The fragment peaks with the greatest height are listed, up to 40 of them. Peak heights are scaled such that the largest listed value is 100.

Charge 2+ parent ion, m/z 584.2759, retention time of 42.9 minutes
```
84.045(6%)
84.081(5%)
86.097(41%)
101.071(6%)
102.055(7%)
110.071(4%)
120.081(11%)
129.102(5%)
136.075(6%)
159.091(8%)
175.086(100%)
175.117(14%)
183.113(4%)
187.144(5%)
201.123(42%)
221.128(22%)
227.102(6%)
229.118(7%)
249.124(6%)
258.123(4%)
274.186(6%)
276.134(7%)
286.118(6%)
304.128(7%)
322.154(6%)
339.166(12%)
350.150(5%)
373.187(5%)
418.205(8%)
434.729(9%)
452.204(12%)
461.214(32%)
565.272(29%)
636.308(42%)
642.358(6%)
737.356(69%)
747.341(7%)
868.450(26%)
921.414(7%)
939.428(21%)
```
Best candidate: DLW(ox)TAFNER (90%)
Theoretical neutral mass: 1166.5356 Da; Precursor error: +1.4 ppm; Explained intensity: 58%; Backbone bonds with an ion: 6 of 8; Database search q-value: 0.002; Order taken from the database: D1-L2, N7-E8
Interpreted peaks:
mz,ion
737.356,y6
201.123,a2
636.308,y5
86.097,L/I immonium
461.214,y7-H2O(2+)
565.272,y4
939.428,y7
175.117,y1
120.081,F immonium
159.091,W immonium
418.205,y3
102.055,E immonium
276.134,int(W(ox)T-CO)
304.128,int(W(ox)T)
921.414,y7-H2O
229.118,b2
84.045,E-H2O immonium
286.118,int(W(ox)T-H2O)

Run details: Protein cleavage by trypsin. Mass spectrometer Orbitrap Fusion, fragmentation HCD.